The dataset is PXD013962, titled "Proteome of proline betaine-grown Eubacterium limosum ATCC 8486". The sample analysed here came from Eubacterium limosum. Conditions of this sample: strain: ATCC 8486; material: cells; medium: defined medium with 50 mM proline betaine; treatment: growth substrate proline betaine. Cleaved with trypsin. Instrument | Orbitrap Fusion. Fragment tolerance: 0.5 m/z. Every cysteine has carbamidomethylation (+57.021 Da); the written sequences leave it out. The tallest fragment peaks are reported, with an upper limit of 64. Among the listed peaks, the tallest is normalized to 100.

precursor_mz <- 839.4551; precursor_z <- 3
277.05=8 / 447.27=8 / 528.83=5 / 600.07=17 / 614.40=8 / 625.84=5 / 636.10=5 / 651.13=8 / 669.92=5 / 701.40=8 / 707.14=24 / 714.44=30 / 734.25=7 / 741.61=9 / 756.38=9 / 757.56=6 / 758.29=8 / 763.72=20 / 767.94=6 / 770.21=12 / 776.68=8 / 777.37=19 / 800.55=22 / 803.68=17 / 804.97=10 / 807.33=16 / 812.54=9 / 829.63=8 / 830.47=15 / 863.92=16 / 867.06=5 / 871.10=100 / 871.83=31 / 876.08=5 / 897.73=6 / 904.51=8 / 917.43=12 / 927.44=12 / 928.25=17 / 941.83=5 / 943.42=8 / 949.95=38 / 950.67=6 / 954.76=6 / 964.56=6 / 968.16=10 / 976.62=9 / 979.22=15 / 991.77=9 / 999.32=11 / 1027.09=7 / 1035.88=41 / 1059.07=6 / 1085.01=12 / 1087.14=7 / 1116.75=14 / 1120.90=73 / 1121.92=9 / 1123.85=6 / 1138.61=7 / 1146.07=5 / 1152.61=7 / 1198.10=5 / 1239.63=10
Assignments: [(943.42, "y8"), (528.83, "y9^2 +L"), (707.14, "y13^2"), (763.72, "y14^2 +L"), (807.33, "y15^2 +S"), (871.10, "y17^2 +GA"), (927.44, "y18^2 +L"), (1035.88, "y20^2 +DT"), (1085.01, "y21^2 +V"), (1120.90, "y22^2 +A"), (277.05, "b2 +IY"), (447.27, "b4 +AV"), (904.51, "b9"), (1152.61, "y10-NH3"), (758.29, "b7-H2O")]
Assignment: IYAVDTLGASLGEGLLVYHAANLR
How sure: 90%
Also possible: n/a
Mods: none
Elemental formula: C114H182N30O34
Precursor mass error: -0.0 ppm
Cleavages seen: 10 of 23